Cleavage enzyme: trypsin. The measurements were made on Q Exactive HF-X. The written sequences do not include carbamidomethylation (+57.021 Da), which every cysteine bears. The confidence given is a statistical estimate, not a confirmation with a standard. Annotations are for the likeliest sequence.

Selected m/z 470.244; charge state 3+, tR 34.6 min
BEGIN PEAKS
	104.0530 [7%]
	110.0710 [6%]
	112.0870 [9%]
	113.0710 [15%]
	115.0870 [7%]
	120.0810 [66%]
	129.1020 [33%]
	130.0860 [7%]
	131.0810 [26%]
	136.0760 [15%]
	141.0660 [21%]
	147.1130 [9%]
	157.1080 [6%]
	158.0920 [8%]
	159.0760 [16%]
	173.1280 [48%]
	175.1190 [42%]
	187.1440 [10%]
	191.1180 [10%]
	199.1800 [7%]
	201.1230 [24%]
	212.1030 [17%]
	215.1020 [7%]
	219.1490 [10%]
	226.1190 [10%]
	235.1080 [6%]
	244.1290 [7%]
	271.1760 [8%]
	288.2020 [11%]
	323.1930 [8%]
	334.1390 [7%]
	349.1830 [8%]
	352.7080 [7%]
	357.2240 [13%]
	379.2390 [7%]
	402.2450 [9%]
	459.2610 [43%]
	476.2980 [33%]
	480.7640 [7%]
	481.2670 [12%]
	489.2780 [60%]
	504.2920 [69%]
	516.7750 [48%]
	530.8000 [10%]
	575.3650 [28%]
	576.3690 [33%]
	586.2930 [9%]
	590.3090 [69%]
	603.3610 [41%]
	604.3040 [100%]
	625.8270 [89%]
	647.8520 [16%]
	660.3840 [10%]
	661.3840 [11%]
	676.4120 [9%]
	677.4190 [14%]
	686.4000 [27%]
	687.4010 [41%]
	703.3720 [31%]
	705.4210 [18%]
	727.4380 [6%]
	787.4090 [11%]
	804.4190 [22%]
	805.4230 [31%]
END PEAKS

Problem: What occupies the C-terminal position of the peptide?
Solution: Arginine, symbol R.

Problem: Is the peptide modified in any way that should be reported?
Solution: No, nothing to report.

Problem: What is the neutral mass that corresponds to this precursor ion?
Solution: Evaluating 3 × (m/z − 1.00728) gives 1407.710 Da.

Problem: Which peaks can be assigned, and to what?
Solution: y11(2+) at 625.8270; y10(2+) at 590.3090; imm F at 120.0810; y9(2+) at 516.7750; y8(2+) at 459.2610; y1 at 175.1190; a2 at 131.0810; b2-H2O at 141.0660; b3-H2O at 212.1030; b2 at 159.0760; y7-NH3 at 787.4090; imm R-NH3 at 112.0870; y1-NH3 at 158.0920; y3 at 349.1830; internal-AFD at 334.1390; y1-H2O at 157.1080

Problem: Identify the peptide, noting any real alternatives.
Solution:
  GTAFDILRGESSR (prob. 0.99)

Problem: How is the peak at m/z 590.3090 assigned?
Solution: The signal at m/z 590.3090 is annotated y10(2+): the last 10 residues (FDILRGESSR), charge 2+.